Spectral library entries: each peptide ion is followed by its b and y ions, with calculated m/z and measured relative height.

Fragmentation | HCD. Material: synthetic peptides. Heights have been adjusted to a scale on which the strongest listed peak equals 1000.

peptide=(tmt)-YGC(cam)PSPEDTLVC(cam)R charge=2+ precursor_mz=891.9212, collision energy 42
1390.609 [70] y12
1236.540 [80] b9
1173.557 [170] y10
1135.493 [210] b8
1020.466 [60] b7
989.472 [150] y8
892.419 [60] y7
794.370 [470] b5
763.377 [160] y6
707.338 [60] b4
648.350 [1000] y5
610.286 [650] b3
547.302 [120] y4
450.255 [330] b2
434.218 [100] y3
393.234 [500] b1
335.150 [190] y2
175.119 [630] y1

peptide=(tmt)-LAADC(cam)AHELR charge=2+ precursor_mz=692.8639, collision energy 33
1210.609 [210] b9
1097.525 [400] b8
1042.474 [810] y9
971.436 [320] y8
968.482 [250] b7
900.399 [190] y7
831.423 [490] b6
785.372 [1000] y6
760.386 [180] b5
625.342 [70] y5
605.808 [220] b9++
600.355 [820] b4
549.266 [660] b8++
485.328 [160] b3
484.745 [390] b7++
417.246 [60] y3
414.291 [290] b2
343.254 [480] b1
288.203 [880] y2
175.119 [550] y1

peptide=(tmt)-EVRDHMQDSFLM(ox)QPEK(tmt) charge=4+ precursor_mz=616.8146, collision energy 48
1240.594 [30] b8
866.468 [20] b5
794.393 [30] b11++
737.851 [110] b10++
730.430 [50] y4
729.409 [110] b4
664.317 [360] b9++
620.801 [1000] b8++
614.382 [30] b3
602.371 [720] y3
563.287 [220] b7++
505.318 [460] y2
499.258 [150] b6++
458.281 [50] b2
433.738 [230] b5++
414.203 [50] b8+++
376.276 [760] y1
375.861 [20] b7+++
365.208 [210] b4++
359.213 [150] b1
307.695 [20] b3++
301.689 [100] y3++

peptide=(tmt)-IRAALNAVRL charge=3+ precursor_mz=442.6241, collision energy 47
868.557 [140] b6
827.510 [60] y8
756.473 [100] y7
685.436 [70] y6
641.430 [50] b4
572.352 [370] y5
570.393 [40] b3
499.355 [30] b2
492.309 [30] y9++
470.301 [110] b7++
458.309 [130] y4
434.782 [1000] b6++
387.271 [70] y3
377.760 [230] b5++
343.254 [580] b1
321.218 [200] b4++
288.203 [140] y2
285.700 [80] b3++
250.181 [350] b2++
132.102 [60] y1

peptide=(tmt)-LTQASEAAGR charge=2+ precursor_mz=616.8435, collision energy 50
930.509 [20] b7
890.433 [100] y9
859.472 [130] b6
789.385 [50] y8
730.430 [220] b5
661.326 [120] y7
643.398 [320] b4
590.289 [100] y6
572.361 [510] b3
503.257 [80] y5
444.302 [390] b2
374.215 [650] y4
343.254 [620] b1
331.167 [30] y7++
303.178 [180] y3
232.140 [200] y2
175.119 [1000] y1

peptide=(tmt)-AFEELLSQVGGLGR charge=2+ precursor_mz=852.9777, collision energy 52
1128.637 [10] y11
1019.561 [20] b7
999.595 [30] y10
932.529 [60] b6
886.510 [30] y9
819.445 [310] b5
773.426 [70] y8
706.361 [970] b4
686.394 [20] y7
577.318 [640] b3
558.336 [60] y6
459.267 [140] y5
448.276 [440] b2
402.246 [90] y4
345.224 [60] y3
301.207 [1000] b1
232.140 [130] y2
175.119 [480] y1